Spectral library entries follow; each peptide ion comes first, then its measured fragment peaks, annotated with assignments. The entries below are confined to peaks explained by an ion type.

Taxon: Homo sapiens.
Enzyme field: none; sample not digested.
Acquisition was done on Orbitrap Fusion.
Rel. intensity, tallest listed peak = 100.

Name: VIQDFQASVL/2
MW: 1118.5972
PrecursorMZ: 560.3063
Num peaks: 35
84.045 8 Imm-Q-NH3
86.097 43 Imm-L/I
101.072 8 Imm-Q
120.081 12 Imm-F
132.103 24 y1
159.114 5 internal-SV-CO
185.166 15 a2
187.109 4 internal-SV
200.105 2 internal-QA
213.161 9 b2
231.172 14 y2
242.152 4 internal-IQ
244.095 7 internal-QD
276.137 4 internal-FQ
318.205 4 y3
341.221 5 b3
357.180 3 internal-IQD
389.243 6 y4
391.165 8 internal-QDF
456.249 9 b4
462.202 3 internal-DFQA
504.249 2 internal-IQDF
517.304 5 y5
519.225 3 internal-QDFQ
575.325 3 a5
603.320 16 b5
731.379 21 b6
761.393 2 y7-H2O
802.415 15 b7
871.437 70 b8-H2O
889.449 35 b8
907.460 3 y8
970.509 100 b9-H2O
988.517 28 b9
1003.512 2 y9-NH3
Confidence: 0.99

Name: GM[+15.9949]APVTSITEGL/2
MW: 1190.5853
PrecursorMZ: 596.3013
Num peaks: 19
86.096 100 Imm-L/I
132.102 34 y1
189.124 42 y2
205.064 17 b2
276.102 24 b3
298.177 14 internal-PVT
318.166 20 y3
419.215 38 y4
472.224 26 b5
532.300 17 y5
573.272 20 b6
619.332 29 y6
660.302 19 b7
720.379 28 y7
773.389 39 b8
874.436 27 b9
916.500 21 y9
1003.479 35 b10
1060.501 44 b11
Confidence: 0.99

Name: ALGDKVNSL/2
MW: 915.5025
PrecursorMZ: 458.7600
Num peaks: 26
84.080 7 Imm-K-NH3
86.096 44 Imm-L/I
132.102 4 y1
157.133 50 a2
185.128 27 b2
219.134 5 y2
242.150 1 b3
244.129 2 internal-DK
301.151 3 internal-GDK
343.198 1 internal-DKV
357.177 1 b4
400.220 12 internal-GDKV
414.235 1 y4-H2O
485.270 1 b5
560.341 3 y5
566.329 1 b6-H2O
584.340 3 b6
675.367 3 y6
698.382 7 b7
714.379 5 y7-H2O
715.365 12 y7-NH3
732.389 100 y7
767.402 2 b8-H2O
785.415 14 b8
845.473 8 y8
916.511 63 precursor
Confidence: 0.99